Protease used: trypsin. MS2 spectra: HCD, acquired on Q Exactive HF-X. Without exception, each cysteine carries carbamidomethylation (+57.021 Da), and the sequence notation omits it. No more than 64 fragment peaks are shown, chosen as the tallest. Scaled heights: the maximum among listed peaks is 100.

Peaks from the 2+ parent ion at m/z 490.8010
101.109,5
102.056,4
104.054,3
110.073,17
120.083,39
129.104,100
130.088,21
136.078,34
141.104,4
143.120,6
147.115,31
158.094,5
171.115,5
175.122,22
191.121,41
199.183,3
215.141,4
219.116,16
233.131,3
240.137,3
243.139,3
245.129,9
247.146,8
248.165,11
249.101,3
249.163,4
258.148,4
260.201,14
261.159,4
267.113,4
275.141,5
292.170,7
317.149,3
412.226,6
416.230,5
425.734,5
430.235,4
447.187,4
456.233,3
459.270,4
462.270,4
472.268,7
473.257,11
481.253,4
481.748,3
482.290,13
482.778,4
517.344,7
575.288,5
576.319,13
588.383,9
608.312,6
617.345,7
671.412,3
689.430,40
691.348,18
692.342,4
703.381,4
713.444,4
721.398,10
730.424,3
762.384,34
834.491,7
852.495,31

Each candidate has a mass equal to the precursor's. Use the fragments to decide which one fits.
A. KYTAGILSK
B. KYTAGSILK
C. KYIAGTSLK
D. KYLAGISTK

B; KYTAGSILK.

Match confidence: very strong, 99%
Peak labels: 101.109 (a1); 129.104 (y1-H2O); 130.088 (y1-NH3); 136.078 (imm(Y)); 147.115 (y1); 240.137 (int GSI-H2O); 258.148 (int GSI); 260.201 (y2); 275.141 (b2-NH3); 292.170 (b2); 317.149 (int TAGS); 482.290 (precursor-NH3 2+); 517.344 (y5); 588.383 (y6); 608.312 (b6); 689.430 (y7); 721.398 (b7); 834.491 (b8); 852.495 (y8)